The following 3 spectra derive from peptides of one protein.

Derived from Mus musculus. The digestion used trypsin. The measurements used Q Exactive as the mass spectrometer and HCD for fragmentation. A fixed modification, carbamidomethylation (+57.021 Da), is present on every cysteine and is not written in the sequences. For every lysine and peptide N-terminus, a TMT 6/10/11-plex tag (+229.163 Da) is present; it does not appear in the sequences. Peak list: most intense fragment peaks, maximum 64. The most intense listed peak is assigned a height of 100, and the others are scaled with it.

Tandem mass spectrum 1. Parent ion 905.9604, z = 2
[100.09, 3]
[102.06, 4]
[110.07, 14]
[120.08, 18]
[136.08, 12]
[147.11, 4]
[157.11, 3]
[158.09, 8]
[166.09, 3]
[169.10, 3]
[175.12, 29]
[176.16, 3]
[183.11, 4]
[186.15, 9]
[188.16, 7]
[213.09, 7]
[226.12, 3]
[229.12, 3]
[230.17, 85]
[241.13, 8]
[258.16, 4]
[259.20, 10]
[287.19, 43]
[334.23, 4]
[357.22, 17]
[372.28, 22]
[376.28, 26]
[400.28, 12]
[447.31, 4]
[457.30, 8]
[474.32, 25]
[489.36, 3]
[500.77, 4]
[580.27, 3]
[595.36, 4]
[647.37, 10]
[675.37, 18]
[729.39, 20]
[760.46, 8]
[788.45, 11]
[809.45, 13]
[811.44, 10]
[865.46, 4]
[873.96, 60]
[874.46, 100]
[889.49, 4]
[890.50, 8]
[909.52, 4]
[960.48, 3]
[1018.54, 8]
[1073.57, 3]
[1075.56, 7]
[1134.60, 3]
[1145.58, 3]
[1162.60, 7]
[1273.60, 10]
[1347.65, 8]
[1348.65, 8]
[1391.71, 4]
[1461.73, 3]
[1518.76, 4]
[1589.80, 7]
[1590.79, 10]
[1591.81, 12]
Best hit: GIGW(diox)LTEGSVEVM(ox)R, 0.90
Matched peaks:
102.06,Imm-E
157.11,y_1-H2O
158.09,y_1-NH3
175.12,y_1
230.17,tag ion
258.16,y_2-CH4SO
259.20,a_1
287.19,b_1
357.22,y_3-CH4SO
372.28,a_2
400.28,b_2
457.30,b_3
647.37,a_4
675.37,b_4
729.39,y_7-CH4SO
760.46,a_5
788.45,b_5
873.96,precursor-CH4SO 2+
874.46,precursor-CH4SO 2+ iso1
889.49,b_6
1018.54,b_7
1075.56,b_8
1134.60,a_9
1162.60,b_9
1347.65,y_12-CH4SO
1348.65,y_12-CH4SO iso1

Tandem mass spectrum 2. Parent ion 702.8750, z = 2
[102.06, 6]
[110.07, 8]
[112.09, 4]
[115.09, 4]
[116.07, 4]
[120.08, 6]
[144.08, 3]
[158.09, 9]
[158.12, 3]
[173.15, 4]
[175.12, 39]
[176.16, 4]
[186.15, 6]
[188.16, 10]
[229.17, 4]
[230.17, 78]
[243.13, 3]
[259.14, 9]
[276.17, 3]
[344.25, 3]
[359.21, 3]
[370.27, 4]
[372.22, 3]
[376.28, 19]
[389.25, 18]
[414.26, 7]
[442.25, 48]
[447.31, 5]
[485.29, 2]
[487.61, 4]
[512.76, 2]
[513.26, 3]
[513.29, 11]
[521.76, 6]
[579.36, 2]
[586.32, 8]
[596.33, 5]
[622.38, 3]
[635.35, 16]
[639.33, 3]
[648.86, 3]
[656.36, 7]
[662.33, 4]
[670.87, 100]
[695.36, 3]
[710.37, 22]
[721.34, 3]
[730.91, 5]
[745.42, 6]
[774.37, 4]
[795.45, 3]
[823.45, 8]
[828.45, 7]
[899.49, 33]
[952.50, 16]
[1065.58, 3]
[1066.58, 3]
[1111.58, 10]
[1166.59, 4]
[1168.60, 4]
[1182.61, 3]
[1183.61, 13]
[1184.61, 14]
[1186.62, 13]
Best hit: PDAM(ox)NIELTR, 0.99
Matched peaks:
102.06,Imm-E
112.09,Imm-R-NH3
158.09,y_1-NH3
175.12,y_1
230.17,tag ion
259.14,y_2-NH3
276.17,y_2
372.22,y_3-NH3
389.25,y_3
414.26,a_2
442.25,b_2
485.29,a_3
513.29,b_3
596.33,b_4-CH4SO
670.87,precursor-CH4SO 2+
710.37,b_5-CH4SO
745.42,y_6
774.37,b_5
823.45,b_6-CH4SO
828.45,y_7-CH4SO
899.49,y_8-CH4SO
952.50,b_7-CH4SO
1065.58,b_8-CH4SO
1066.58,b_8-CH4SO iso1
1111.58,b_8-H2O

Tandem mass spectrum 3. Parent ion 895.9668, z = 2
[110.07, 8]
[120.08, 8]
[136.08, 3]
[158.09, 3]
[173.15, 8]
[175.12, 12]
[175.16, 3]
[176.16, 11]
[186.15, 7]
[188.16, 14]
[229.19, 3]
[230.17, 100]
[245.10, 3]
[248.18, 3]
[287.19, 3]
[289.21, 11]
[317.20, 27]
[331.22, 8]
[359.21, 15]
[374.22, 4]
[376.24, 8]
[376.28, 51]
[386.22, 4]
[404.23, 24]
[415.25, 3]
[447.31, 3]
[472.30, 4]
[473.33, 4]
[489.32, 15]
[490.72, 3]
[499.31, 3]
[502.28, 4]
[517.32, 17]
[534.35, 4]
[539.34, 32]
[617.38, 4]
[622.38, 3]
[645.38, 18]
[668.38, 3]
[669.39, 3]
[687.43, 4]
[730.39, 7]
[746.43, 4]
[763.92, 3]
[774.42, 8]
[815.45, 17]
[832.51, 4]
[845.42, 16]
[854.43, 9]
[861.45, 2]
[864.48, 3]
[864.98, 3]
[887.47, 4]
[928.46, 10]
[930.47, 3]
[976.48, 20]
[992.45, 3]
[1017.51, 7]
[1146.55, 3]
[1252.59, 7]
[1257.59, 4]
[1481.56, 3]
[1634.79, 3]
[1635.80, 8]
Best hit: SSLQQ(deam)SDFEYK, 0.99
Matched peaks:
120.08,Imm-F
136.08,Imm-Y
230.17,tag ion
289.21,a_1
317.20,b_1
376.24,a_2
376.28,y_1
386.22,b_2-H2O
404.23,b_2
489.32,a_3
499.31,b_3-H2O
517.32,b_3
539.34,y_2
617.38,a_4
645.38,b_4
668.38,y_3
746.43,a_5
774.42,b_5
815.45,y_4
861.45,b_6
930.47,y_5
976.48,b_7
1017.51,y_6
1146.55,y_7
1252.59,b_9
1257.59,y_8-NH3

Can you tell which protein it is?
Nebulin (Neb, A0A571BF58).